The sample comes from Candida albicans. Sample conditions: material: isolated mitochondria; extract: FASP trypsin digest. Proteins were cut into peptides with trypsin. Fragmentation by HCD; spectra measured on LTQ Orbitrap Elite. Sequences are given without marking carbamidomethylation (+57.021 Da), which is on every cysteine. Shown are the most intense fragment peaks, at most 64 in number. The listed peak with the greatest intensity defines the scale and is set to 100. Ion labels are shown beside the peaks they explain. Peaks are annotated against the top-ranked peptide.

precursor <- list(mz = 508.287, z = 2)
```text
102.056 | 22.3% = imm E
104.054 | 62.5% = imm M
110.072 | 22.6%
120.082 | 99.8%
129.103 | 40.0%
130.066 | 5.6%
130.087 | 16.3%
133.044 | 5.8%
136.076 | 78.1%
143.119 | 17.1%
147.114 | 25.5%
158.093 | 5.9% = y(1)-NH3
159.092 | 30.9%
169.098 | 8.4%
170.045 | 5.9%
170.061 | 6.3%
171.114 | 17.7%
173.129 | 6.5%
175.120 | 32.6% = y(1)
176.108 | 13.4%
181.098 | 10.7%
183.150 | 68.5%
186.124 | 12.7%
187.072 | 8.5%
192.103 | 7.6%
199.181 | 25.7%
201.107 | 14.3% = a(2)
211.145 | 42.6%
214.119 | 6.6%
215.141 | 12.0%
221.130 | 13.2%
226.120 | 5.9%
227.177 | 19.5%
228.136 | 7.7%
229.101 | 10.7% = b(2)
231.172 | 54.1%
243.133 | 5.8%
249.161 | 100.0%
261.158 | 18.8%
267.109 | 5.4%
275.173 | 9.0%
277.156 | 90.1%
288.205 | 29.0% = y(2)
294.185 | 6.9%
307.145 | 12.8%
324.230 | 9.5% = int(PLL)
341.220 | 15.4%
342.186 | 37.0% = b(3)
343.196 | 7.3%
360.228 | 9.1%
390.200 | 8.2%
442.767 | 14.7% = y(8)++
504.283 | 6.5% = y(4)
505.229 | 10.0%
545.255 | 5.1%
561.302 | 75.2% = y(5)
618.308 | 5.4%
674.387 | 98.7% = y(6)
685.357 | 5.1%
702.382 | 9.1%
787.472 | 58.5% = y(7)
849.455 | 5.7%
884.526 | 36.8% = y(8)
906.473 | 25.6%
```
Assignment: MPLLGSEIR (99%)
Elemental formula: C44H78N12O13S; Theoretical neutral mass: 1014.5532 Da; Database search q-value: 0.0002; Protein match: ATPase GET3 (GET3, P0CB54); Observed mass: 1014.559 Da; Order taken from the database: S6-E7